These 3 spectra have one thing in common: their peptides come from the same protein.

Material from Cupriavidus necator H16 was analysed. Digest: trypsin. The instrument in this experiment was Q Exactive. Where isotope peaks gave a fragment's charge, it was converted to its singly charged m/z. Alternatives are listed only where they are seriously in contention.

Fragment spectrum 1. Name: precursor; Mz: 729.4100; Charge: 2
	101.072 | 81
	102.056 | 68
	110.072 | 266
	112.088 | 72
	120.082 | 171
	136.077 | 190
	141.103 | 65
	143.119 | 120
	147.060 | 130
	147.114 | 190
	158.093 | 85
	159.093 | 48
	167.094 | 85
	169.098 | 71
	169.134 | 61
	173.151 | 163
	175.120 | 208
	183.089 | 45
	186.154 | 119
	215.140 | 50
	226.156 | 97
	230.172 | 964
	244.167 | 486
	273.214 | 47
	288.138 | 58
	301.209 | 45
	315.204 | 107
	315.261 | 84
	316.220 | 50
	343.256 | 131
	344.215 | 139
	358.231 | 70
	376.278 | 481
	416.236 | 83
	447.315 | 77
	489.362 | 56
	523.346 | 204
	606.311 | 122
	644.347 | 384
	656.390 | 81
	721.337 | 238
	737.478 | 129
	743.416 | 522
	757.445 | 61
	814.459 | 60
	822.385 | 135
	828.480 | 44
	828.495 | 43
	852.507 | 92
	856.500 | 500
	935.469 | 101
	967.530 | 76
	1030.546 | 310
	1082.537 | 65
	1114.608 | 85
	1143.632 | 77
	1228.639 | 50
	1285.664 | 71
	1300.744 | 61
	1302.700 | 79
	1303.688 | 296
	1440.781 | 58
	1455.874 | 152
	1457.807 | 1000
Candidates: {"[TMT6plex]-NFDDTIFK[TMT6plex]": "90%"}
Assignments: y1 (376.278), y2 (523.346), y4 (737.478), y5 (852.507), y6 (967.530), y7 (1114.608), b1 (344.215), b3 (606.311), b4 (721.337), b5 (822.385), b6 (935.469), b7 (1082.537), a1 (316.220), prec (1457.807), imm F (120.082), intact tag (230.172)

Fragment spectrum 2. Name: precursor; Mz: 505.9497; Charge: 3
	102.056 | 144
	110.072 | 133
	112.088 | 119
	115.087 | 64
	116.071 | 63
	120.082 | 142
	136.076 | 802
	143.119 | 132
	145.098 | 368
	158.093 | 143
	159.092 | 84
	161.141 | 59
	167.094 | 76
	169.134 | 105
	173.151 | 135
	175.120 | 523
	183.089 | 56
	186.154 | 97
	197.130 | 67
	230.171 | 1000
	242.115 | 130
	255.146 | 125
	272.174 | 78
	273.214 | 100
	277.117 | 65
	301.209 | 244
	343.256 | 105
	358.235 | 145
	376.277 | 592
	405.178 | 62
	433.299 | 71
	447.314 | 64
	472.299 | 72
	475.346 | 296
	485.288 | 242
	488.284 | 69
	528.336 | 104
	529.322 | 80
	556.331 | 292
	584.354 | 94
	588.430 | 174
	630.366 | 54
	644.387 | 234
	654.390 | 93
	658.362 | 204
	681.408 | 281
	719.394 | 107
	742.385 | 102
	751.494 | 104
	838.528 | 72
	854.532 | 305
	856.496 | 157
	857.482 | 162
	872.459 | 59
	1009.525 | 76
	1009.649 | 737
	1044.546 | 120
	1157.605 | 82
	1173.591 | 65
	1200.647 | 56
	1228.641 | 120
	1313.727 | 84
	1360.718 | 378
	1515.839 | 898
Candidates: {"[TMT6plex]-IEGEVDREALR": "99%"}
Assignments: y1 (175.120), y4 (488.284), y5 (644.387), y9 (1044.546), y10 (1173.591), b1 (343.256), b2 (472.299), b3 (529.322), b4 (658.362), b6 (872.459), b8 (1157.605), b9 (1228.641), y1-NH3 (158.093), y6-NH3 (742.385), a4 (630.366), a9 (1200.647), prec (1515.839), imm E (102.056), imm R-NH3 (112.088), intact tag (230.171)

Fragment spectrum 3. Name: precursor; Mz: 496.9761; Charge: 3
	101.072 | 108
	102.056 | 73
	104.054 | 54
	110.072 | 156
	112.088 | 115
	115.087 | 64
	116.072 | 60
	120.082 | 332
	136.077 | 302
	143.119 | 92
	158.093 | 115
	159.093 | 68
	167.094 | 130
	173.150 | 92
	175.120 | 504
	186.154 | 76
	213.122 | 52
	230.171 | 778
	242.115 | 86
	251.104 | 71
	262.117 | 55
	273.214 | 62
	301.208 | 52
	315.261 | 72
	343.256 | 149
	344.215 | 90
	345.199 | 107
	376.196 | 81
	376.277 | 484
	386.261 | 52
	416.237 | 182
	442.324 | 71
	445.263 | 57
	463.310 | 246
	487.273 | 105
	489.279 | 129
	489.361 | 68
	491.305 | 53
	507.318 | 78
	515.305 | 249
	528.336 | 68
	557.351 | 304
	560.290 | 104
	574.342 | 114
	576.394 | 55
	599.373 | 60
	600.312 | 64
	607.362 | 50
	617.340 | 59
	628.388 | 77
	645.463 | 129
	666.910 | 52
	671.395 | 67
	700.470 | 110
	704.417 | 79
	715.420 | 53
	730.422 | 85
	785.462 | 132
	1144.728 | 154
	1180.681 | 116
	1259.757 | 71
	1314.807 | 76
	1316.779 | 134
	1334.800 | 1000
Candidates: {"[TMT6plex]-DAVLSELK[TMT6plex]R": "99%"}
Assignments: y1 (175.120), y3 (645.463), y8 (1144.728), b1 (345.199), b2 (416.237), b3 (515.305), b4 (628.388), b5 (715.420), b8 (1314.807), y1-NH3 (158.093), prec-NH3(3+) (491.305), imm E (102.056), imm R-NH3 (112.088), intact tag (230.171)

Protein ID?
Ribonuclease G (cafA1, Q0KD66).

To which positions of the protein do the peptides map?
IEGEVDREALR (142-152), NFDDTIFK (314-321), DAVLSELKR (357-365).

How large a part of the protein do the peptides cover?
28/488 residues (6%).